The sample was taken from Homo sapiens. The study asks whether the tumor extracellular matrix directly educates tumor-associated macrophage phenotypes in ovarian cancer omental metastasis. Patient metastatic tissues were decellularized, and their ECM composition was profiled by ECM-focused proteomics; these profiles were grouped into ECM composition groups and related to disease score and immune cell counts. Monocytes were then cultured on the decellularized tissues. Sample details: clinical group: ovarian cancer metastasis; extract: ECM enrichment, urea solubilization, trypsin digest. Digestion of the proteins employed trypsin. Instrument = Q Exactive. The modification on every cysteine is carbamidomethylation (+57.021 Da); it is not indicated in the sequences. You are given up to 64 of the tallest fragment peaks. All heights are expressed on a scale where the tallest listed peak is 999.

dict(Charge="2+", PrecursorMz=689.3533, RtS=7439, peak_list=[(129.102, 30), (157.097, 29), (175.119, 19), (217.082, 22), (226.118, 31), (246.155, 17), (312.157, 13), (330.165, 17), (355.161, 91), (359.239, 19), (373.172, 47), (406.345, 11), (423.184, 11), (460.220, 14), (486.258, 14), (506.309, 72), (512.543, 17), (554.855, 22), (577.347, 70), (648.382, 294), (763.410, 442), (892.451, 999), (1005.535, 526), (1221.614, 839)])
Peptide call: (carb)-ISEIEDAAFLAR
P(correct): 0.85
Other contenders: none
PTMs: carbamylation on the N-terminus
Elemental formula: C60H96N16O21
Calculated mass: 1376.6936 Da
Precursor error: -1.1 ppm
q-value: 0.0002
Precursor neutral mass: 1376.692 Da
Residues whose order the peaks leave open: S2-E3
Peak identities: 175.119 [y1] | 246.155 [y2] | 359.239 [y3] | 506.309 [y4] | 577.347 [y5] | 648.382 [y6] | 763.410 [y7] | 892.451 [y8] | 1005.535 [y9] | 1221.614 [y11] | 157.097 [b1] | 373.172 [b3] | 486.258 [b4] | 226.118 [b2-H2O] | 355.161 [b3-H2O] | 129.102 [a1] | 217.082 [int(SE)] | 312.157 [int(SEI-H2O)] | 330.165 [int(SEI)]